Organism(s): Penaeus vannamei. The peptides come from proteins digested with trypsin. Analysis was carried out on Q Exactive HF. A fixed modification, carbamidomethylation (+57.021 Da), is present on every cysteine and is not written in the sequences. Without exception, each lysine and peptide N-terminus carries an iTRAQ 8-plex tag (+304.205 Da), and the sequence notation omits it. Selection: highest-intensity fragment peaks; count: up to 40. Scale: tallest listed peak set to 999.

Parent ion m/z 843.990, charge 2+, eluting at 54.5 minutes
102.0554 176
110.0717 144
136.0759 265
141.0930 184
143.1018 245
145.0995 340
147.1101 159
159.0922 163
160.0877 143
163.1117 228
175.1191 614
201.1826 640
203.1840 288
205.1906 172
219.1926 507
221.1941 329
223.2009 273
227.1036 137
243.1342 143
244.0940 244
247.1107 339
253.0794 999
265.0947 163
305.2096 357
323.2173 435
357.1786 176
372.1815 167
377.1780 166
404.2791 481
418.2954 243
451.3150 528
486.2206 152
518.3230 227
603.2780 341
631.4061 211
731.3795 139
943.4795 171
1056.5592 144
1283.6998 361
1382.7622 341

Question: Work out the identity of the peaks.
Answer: 175.1191 (y1) | 404.2791 (b1) | 1283.6998 (y11) | 305.2096 (cleaved tag) | 603.2780 (y5) | 518.3230 (b2) | 631.4061 (b3) | 102.0554 (Imm-E) | 943.4795 (y8) | 377.1780 (y3) | 1056.5592 (y9)

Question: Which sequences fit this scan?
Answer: VNLLNLLPESDR 0.99

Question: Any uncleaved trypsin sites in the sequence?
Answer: Count: 0.

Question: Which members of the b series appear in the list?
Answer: b1, b2 and b3.

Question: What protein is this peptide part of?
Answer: Eukaryotic translation initiation factor 4 gamma 2 (C7M84_019957, A0A3R7NMU4), residues 677 to 688; the same sequence is also encoded elsewhere (other genes: 1).